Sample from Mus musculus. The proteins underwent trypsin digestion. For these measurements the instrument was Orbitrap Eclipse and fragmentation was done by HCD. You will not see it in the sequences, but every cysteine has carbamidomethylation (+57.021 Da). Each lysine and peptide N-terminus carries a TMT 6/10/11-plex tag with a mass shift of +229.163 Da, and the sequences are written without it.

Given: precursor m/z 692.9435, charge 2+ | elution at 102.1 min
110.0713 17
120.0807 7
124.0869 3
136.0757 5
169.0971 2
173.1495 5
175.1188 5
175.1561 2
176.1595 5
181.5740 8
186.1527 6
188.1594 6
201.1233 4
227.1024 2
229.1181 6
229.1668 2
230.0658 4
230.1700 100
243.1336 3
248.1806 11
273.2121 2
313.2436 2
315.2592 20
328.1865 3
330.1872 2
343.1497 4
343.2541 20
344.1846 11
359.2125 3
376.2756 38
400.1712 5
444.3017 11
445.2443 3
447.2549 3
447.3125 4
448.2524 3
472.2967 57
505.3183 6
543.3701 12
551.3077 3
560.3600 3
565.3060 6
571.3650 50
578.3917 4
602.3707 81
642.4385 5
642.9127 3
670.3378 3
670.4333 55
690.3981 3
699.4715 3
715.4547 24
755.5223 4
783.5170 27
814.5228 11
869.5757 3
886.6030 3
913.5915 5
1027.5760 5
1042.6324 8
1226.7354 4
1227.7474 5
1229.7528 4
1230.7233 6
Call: IEVVLPEK
Conf.: 0.99
Formula: C59[13C]8H115N11[15N]2O17; Calculated monoisotopic mass: 1383.8743 Da; Precursor mass error: -1.3 ppm; Backbone bonds with an ion: 7 of 7; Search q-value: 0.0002; Protein match: Apoptosis-inducing factor 3 (Aifm3, Q3TY86); Residues: 15-22; Taxon: Mus musculus; Observed mass: 1383.872 Da; Residues whose order the peaks leave open: none
Peaks accounted for: y1 = 376.2756, y2 = 505.3183, y3 = 602.3707, y4 = 715.4547, y5 = 814.5228, y6 = 913.5915, y7 = 1042.6324, b1 = 343.2541, b2 = 472.2967, b3 = 571.3650, b4 = 670.4333, b5 = 783.5170, a1 = 315.2592, a2 = 444.3017, a3 = 543.3701, a4 = 642.4385, a5 = 755.5223, internal-EV-CO = 201.1233, internal-PE = 227.1024, internal-EV = 229.1181, internal-EVV = 328.1865, cleaved tag = 230.1700